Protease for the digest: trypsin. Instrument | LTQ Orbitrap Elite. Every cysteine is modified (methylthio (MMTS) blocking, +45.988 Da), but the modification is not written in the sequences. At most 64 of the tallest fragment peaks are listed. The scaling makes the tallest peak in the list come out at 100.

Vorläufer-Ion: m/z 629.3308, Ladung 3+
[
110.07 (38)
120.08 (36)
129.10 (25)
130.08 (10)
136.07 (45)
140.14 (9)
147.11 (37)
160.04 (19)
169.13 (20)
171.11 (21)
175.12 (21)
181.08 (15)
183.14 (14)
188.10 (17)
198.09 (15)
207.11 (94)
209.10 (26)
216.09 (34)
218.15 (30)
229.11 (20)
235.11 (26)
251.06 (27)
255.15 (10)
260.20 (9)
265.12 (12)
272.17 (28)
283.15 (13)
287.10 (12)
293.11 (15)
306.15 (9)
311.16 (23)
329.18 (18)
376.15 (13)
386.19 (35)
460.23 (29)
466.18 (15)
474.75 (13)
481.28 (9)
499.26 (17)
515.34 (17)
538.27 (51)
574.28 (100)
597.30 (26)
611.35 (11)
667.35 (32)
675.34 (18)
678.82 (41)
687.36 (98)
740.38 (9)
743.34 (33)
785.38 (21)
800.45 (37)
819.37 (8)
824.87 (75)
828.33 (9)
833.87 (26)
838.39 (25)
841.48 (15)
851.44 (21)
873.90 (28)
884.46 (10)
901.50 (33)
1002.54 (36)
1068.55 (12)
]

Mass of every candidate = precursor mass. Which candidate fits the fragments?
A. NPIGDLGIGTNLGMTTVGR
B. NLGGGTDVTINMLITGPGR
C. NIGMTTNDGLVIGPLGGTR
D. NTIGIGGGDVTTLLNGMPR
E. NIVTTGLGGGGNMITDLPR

Best fit: D
Matching b and y ions: 3 for A, 1 for B, 1 for C, 12 for D and 2 for E.

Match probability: 99%
Assignments: 175.12 -> y1, 188.10 -> a2, 198.09 -> b2-H2O, 216.09 -> b2, 255.15 -> y2-NH3, 272.17 -> y2, 287.10 -> GGGD internal, 329.18 -> b3, 386.19 -> y3-NH3, 460.23 -> y4, 481.28 -> b5-H2O, 574.28 -> y5, 687.36 -> y6, 785.38 -> b9, 800.45 -> y7, 884.46 -> b10, 901.50 -> y8, 1002.54 -> y9, 1068.55 -> b12-H2O